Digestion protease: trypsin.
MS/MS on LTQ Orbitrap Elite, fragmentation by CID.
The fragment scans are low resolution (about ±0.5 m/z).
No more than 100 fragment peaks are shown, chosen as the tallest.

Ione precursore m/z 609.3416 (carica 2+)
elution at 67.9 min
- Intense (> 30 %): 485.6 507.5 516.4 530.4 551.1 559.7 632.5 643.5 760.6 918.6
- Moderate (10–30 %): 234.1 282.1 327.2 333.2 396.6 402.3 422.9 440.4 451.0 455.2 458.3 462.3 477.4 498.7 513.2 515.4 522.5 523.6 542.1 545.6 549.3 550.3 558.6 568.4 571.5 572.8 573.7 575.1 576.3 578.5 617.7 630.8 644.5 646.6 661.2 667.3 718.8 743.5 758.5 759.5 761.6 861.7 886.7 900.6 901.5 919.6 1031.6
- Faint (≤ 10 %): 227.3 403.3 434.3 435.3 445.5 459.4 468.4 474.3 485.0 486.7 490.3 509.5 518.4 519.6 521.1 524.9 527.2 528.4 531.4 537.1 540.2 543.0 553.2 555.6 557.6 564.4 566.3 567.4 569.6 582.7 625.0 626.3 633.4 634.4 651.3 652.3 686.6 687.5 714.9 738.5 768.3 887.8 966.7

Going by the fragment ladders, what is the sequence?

A neutral mass of 1216.669 Da follows from the precursor at m/z 609.3416 with charge 2+.

From the C-terminus, the y series, with water plus one proton (19.018) as its origin:
y2 234.1: +215.1 = a gap (could be K/Q + S, or N + T, in either order)
y3 333.2: +99.1 = V
y4 462.3: +129.1 = E
y6 632.5: +170.2 = a gap (could be A + V, or G + L/I, in either order)
y7 760.6: +128.1 = K/Q
y8 861.7: +101.1 = T
y9 918.6: +56.9 = G
y10 1031.6: +113.0 = L/I
Gap from the last y ion to MH+: 186.1 = a gap (could be W, or A + D, or E + G, or S + V, in either order)

Here is the b series, read from the N-terminus and starting from a proton (1.007):
b? 458.3: +457.3 = unidentified residues
b? 643.5: +185.2 = a gap (could be A + N, or G + K/Q, in either order)

Joining the ladders at b 643.5 and y 632.5: 57.3 = G
Joining the ladders at b 643.5 and y 462.3: 112.9 = L/I

These steps get as far as [186.1]LGT(K/Q)GLEV[215.1], leaving the gaps open. Any L could be I.

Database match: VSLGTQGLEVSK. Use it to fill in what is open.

186.1 Da is VS, whose residues add up to 186.100.
215.1 Da is SK, whose residues add up to 215.127.
Calculated mass 1216.666 Da; observed 1216.669 Da.

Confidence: 0.99
Peak identities:
234.1 y2
333.2 y3
440.4 b5-H2O
458.3 b5
462.3 y4
516.4 y10++
568.4 b6-H2O
632.5 y6
633.4 y6 M+1
643.5 b7
644.5 b7 M+1
738.5 b8-H2O
760.6 y7
761.6 y7 M+1
861.7 y8
918.6 y9
919.6 y9 M+1
966.7 b10-H2O
1031.6 y10